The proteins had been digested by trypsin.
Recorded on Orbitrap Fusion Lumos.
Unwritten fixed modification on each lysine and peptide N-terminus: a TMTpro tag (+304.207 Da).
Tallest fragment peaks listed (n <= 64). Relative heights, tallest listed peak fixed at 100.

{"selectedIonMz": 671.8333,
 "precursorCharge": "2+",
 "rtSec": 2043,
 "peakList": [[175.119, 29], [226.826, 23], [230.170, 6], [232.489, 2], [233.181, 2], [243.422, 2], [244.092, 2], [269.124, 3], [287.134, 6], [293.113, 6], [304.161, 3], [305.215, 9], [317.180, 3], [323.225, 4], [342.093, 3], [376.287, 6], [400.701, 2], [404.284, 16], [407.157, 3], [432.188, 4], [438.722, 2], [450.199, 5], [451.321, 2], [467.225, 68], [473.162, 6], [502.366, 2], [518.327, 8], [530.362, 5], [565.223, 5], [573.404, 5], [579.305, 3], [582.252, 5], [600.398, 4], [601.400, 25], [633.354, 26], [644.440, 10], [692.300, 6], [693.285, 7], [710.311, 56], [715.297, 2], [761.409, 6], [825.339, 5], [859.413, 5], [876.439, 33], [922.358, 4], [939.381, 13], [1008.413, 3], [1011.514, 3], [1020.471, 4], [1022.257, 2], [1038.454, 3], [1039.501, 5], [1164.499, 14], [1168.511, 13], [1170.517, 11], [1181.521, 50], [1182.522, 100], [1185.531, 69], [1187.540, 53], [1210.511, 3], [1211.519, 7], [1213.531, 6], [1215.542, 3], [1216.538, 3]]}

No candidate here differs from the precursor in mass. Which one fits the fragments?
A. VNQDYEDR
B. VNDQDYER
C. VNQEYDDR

B, VNDQDYER. The b and y ions that match come to 7 for A, 13 for B and 5 for C.

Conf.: 99%
Annotation:
175.119  y(1)
287.134  y(2)-NH3
304.161  y(2)
305.215  intact tag
376.287  a(1)
404.284  b(1)
407.157  int(QDY)
450.199  y(3)-NH3
467.225  y(3)
473.162  int(NDQD)
518.327  b(2)
565.223  y(4)-NH3
582.252  y(4)
633.354  b(3)
692.300  y(5)-H2O
693.285  y(5)-NH3
710.311  y(5)
761.409  b(4)
825.339  y(6)
859.413  b(5)-NH3
876.439  b(5)
922.358  y(7)-NH3
939.381  y(7)
1011.514  a(6)
1039.501  b(6)